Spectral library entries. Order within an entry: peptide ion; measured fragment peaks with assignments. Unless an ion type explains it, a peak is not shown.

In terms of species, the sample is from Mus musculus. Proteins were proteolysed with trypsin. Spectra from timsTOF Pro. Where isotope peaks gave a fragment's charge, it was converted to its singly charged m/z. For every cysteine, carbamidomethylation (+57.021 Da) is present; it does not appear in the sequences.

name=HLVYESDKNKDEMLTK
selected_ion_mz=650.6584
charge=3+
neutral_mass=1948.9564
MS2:
Peak: 251.1478 / 20 = b2
Peak: 350.2150 / 16 = b3
Peak: 513.2808 / 14 = b4
Peak: 621.3212 / 14 = y5
Peak: 642.3209 / 15 = b5
Peak: 736.3511 / 30 = y6
Peak: 844.3812 / 35 = b7
Peak: 864.4446 / 26 = y7
Peak: 972.4744 / 13 = b8
Peak: 978.4912 / 35 = y8
Peak: 1106.5813 / 29 = y9
Peak: 1214.6124 / 13 = b10
Peak: 1308.6414 / 23 = y11
Peak: 1437.6868 / 11 = y12
Peak: 1458.6873 / 18 = b12
Peak: 1589.7264 / 14 = b13
Peak: 1600.7465 / 55 = y13
Peak: 1681.7983 / 18 = y14-H2O
Peak: 1699.8140 / 179 = y14
Peak: 1812.8975 / 84 = y15
Peak: 1949.9578 / 999 = precursor
Confidence: 99%

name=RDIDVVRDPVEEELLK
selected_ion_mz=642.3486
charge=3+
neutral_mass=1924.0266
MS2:
Peak: 500.2435 / 108 = b4
Peak: 502.3176 / 23 = y4
Peak: 583.3165 / 64 = b10²⁺
Peak: 631.3583 / 56 = y5
Peak: 703.8546 / 21 = b12-NH3²⁺
Peak: 824.9254 / 46 = b14-NH3²⁺
Peak: 833.4226 / 225 = b14²⁺
Peak: 889.9719 / 56 = b15²⁺
Peak: 952.4904 / 40 = b8-NH3
Peak: 956.5273 / 56 = y8
Peak: 969.5092 / 258 = b8
Peak: 1294.6757 / 190 = b11
Peak: 1395.7249 / 195 = a12
Peak: 1423.7015 / 186 = b12
Peak: 1535.7264 / 82 = b13-NH3
Peak: 1552.7618 / 591 = b13
Peak: 1750.9340 / 113 = y15-H2O
Peak: 1925.0270 / 999 = precursor
Confidence: 99%